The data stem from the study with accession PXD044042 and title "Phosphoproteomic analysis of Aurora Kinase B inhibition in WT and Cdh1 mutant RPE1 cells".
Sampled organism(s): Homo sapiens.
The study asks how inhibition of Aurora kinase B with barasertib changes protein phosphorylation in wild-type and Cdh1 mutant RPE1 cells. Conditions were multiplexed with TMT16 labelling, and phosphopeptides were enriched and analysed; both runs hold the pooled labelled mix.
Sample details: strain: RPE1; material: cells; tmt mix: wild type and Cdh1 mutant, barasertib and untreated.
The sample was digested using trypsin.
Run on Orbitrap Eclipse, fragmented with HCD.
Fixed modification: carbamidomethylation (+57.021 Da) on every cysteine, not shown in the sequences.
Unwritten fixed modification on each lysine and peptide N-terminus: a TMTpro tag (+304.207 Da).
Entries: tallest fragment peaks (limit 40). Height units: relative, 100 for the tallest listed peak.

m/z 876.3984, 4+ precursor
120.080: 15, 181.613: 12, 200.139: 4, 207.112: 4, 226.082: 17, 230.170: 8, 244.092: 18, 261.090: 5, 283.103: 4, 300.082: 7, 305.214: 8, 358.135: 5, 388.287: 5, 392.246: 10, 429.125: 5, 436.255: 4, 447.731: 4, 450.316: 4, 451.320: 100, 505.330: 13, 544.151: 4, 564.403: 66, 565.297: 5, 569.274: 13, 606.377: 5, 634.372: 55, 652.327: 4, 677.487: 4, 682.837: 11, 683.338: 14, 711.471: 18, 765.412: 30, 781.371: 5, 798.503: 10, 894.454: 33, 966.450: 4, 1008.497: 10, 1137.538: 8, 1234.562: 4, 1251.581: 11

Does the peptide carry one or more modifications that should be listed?
Yes - phosphorylation on S16.

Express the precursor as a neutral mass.
Using (m/z − 1.00728) × 4, the mass is 3501.564 Da.

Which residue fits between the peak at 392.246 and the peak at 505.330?
The residue matching the gap of 113.084 is leucine or isoleucine (L/I), residue mass 113.084.

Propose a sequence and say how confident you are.
SLEMENENLVENGADS(+79.97)DEDDNSFLK
Chance of being right: 0.95

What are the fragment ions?
120.080 imm. F | 226.082 EN-H2O internal | 244.092 EN internal | 261.090 EM internal | 305.214 cleaved tag | 358.135 NEN internal | 392.246 b1 | 451.320 y1 | 505.330 b2 | 564.403 y2 | 606.377 a3 | 634.372 b3 | 711.471 y3 | 765.412 b4 | 798.503 y4 | 894.454 b5 | 1008.497 b6 | 1137.538 b7 | 1234.562 b8-NH3 | 1251.581 b8

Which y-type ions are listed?
y1, y2, y3 and y4.